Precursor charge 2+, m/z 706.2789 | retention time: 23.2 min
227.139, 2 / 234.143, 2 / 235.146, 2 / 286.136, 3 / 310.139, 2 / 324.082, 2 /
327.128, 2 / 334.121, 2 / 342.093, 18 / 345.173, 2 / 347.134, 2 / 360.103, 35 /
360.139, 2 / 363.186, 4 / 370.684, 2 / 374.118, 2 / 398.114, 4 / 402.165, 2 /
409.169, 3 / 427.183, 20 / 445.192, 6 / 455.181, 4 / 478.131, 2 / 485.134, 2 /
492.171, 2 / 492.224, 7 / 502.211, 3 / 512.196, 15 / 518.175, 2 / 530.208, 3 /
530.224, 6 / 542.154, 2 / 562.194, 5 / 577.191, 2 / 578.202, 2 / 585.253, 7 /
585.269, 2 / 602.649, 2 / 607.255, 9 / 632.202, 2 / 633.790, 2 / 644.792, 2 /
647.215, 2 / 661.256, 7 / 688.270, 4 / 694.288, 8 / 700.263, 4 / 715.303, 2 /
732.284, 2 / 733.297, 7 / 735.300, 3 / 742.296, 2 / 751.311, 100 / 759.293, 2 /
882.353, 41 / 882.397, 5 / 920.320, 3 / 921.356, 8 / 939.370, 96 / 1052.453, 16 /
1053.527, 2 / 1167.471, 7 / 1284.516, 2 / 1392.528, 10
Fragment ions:
234.143  y2
286.136  DLG internal
342.093  b3-H2O
345.173  y3-H2O
360.103  b3
363.186  y3
374.118  DEE internal
455.181  b4-H2O
492.224  y4
502.211  a5
512.196  b5-H2O
530.208  b5
607.255  y5
661.256  b6
694.288  y6
700.263  b7-H2O
733.297  y7-H2O
751.311  y7
882.353  y8
920.320  b9
921.356  y9-H2O
939.370  y9
1052.453  y10
1167.471  y11
Rank 1: EDDLGMGSDEESK, 0.99
Monoisotopic mass: 1410.5457 Da | Mass error: -1.7 ppm | Intensity explained: 76% | Backbone bonds with an ion: 10 of 12 | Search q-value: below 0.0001 | Residues whose order the peaks leave open: E1-D2, S12-K13

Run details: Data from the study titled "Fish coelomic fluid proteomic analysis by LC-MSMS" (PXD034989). Proteins were cut into peptides with trypsin. Measured on timsTOF Pro.